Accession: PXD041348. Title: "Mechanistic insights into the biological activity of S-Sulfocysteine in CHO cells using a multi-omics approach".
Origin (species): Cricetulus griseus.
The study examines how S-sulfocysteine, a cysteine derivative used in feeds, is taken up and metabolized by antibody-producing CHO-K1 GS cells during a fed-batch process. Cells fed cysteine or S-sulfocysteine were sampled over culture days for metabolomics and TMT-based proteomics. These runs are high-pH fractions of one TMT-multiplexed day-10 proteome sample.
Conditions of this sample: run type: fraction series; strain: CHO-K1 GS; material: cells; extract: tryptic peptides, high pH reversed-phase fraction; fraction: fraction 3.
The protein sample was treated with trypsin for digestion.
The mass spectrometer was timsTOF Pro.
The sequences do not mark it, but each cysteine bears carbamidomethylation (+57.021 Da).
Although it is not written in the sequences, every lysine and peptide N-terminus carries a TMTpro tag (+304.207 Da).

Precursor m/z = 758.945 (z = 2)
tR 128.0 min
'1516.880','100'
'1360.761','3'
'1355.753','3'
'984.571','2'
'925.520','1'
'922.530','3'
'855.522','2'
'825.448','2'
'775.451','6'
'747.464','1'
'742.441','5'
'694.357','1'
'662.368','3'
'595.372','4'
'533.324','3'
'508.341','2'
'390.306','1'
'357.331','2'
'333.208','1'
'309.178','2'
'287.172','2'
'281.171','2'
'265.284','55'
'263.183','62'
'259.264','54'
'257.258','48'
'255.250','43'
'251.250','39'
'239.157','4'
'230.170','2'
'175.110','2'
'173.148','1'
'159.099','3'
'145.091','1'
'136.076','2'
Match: IDELFSGK
Estimated confidence: fairly high
Alternatives: n/a
Elemental formula: C57[13C]14H115N11[15N]4O20
Theoretical neutral mass: 1515.8794 Da
Matched intensity: 27%
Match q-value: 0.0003
Protein: Tetraspanin (Cd81, G3HXZ3)
Protein positions: 194-201
Taxon: Cricetulus griseus
Order taken from the database: I1-D2, G7-K8
Ions assigned:
- y2, 508.341
- y3, 595.372
- y4, 742.441
- y5, 855.522
- y6, 984.571
- b2, 533.324
- b3, 662.368
- b4, 775.451
- a1, 390.306
- precursor, 1516.880